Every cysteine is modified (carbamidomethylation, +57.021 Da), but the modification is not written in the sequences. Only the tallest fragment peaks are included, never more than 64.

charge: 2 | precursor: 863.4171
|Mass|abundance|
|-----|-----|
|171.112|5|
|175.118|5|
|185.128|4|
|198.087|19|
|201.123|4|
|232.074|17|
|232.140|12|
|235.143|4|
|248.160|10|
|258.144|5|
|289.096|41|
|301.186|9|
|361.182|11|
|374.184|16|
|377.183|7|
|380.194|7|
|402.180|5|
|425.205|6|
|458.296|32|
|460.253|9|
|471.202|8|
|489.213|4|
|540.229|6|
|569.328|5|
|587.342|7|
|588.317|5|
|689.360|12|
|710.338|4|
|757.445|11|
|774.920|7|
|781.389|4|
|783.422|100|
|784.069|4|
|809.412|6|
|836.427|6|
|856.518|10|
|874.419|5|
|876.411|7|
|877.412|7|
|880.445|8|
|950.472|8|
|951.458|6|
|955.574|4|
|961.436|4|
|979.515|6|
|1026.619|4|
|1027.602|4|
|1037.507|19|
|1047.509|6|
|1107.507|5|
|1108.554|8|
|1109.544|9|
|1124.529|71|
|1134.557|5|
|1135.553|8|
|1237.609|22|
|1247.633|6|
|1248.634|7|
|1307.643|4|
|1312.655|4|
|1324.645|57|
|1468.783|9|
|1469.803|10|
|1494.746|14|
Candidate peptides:
#1 ACGISISSNFTQVEGR (99%)
Chemical formula: C71H116N22O26S; Precursor mass error: +2.6 ppm; Bond coverage: 14 of 15; Residues whose order the peaks leave open: A1-C2
Annotated peaks: 1124.529 y10; 1324.645 y12; 289.096 b3; 1237.609 y11; 1037.507 y9; 232.074 b2; 374.184 a4; 1494.746 y14; 232.140 y2; 689.360 y6; 361.182 y3; 460.253 y4; 950.472 y8; 471.202 b5-H2O; 377.183 internal FTQ; 836.427 y7; 402.180 b4; 175.118 y1; 171.112 internal GI; 588.317 y5; 1107.507 y10-NH3; 258.144 internal GIS; 201.123 internal IS; 489.213 b5; 1307.643 y12-NH3

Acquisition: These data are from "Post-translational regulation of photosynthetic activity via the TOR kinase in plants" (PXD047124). Taxonomy: Nicotiana benthamiana. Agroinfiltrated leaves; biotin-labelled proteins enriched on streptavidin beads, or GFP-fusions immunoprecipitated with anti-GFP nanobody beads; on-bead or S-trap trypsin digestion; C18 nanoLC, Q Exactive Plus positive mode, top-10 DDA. The sample: material: leaf; treatment: biotin labelling; time: 2 h; extract: streptavidin enrichment of biotinylated proteins. Digested with trypsin. Fragmentation = HCD.